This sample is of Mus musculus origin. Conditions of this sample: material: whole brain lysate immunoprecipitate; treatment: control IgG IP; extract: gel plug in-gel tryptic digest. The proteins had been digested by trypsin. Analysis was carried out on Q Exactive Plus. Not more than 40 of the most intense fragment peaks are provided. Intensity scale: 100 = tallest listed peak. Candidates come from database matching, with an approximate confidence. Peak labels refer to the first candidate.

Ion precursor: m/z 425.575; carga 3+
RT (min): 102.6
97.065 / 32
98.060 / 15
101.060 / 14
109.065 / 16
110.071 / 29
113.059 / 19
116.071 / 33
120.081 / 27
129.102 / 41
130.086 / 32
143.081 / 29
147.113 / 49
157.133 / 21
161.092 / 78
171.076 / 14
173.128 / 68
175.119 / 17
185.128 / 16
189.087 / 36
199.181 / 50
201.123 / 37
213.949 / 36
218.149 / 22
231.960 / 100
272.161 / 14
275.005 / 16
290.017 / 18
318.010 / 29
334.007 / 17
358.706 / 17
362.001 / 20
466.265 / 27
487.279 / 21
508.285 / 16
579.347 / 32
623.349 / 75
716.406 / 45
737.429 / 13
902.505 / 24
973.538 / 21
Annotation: 147.113 (y1), 218.149 (y2), 466.265 (y4), 579.347 (y5), 716.406 (y6), 358.706 (y6^2+), 902.505 (y8), 973.538 (y9), 487.279 (y9^2+), 189.087 (b2), 129.102 (y1-H2O), 130.086 (y1-NH3), 201.123 (y2-NH3), 171.076 (b2-H2O), 161.092 (a2), 157.133 (LA-CO internal), 185.128 (LA internal), 272.161 (SLA internal), 110.071 (imm. H), 120.081 (imm. F)
Best hit: TSLASVHLFTAK
ID confidence: 0.99
PTMs: none; Calculated monoisotopic mass: 1273.7030 Da; Matched intensity: 49%; Bond coverage: 8 of 11; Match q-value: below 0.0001; Precursor neutral mass: 1273.703 Da